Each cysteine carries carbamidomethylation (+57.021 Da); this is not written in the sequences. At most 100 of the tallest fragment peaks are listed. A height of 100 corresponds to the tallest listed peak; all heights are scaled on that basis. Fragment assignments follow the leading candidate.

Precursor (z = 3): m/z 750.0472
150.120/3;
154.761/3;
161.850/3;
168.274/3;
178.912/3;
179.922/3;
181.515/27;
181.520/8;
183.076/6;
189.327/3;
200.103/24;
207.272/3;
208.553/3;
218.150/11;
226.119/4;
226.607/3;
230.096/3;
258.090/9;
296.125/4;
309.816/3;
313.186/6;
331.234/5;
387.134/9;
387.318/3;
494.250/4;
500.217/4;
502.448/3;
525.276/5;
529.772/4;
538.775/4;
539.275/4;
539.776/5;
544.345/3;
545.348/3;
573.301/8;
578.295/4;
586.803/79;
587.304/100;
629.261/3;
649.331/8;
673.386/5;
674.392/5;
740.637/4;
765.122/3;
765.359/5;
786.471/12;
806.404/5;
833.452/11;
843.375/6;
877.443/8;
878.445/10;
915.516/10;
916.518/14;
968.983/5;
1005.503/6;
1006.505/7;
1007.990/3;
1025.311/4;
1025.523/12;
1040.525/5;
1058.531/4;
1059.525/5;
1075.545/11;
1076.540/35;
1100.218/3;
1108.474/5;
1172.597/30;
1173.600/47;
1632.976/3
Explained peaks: y2 (218.150), y3 (331.234), y5 (544.345), y6 (673.386), y7 (786.471), y8 (915.516), y9 (1075.545), y10 (1172.597), y10++ (586.803), b2 (200.103), b3 (313.186), b10 (1005.503), b11 (1076.540), b11++ (538.775), b12 (1173.600), b12++ (587.304), b2-NH3 (183.076), b10-H2O++ (494.250), b11-H2O (1058.531), b11-H2O++ (529.772), b12-H2O++ (578.295), int. GAP (226.119), int. PC-CO (230.096), int. PC (258.090), int. PCE (387.134), int. PCEL (500.217), int. PCELE (629.261), b11++ iso1 (539.275), b11++ iso2 (539.776), b10 iso1 (1006.505)
Call: AQIDKGTSFGAPCELENVLAK
Confidence: near certain
Formula: C97H158N26O33S
Calculated monoisotopic mass: 2247.1205 Da
Error: -0.3 ppm
Matched intensity: 68%
Bond coverage: 11 of 20
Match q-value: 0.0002
Protein match: Glutamate-1-semialdehyde 2,1-aminomutase, chloroplastic (GSA, Q39566)
Location: 115-135
Neutral mass: 2247.120 Da
Stretches of unproven order: A1-Q2, D4-G10, N17-V18, A20-K21

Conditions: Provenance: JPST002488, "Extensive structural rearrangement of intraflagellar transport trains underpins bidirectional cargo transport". The sample under study is from Chlamydomonas reinhardtii. Sample details: strain: CC-4422 (dhc1b-3, mt+); genotype: dhc1b-3 temperature-sensitive dynein-2 heavy chain mutant; material: cilia; treatment: 34 °C for 10 hours, in situ DSSO cross-linking; medium: Tris-acetate-phosphate (TAP); extract: DSSO cross-linked peptides, size exclusion chromatography fraction; fraction: SEC C4. The proteins were cleaved with trypsin. Mass spectrometer: Orbitrap Eclipse.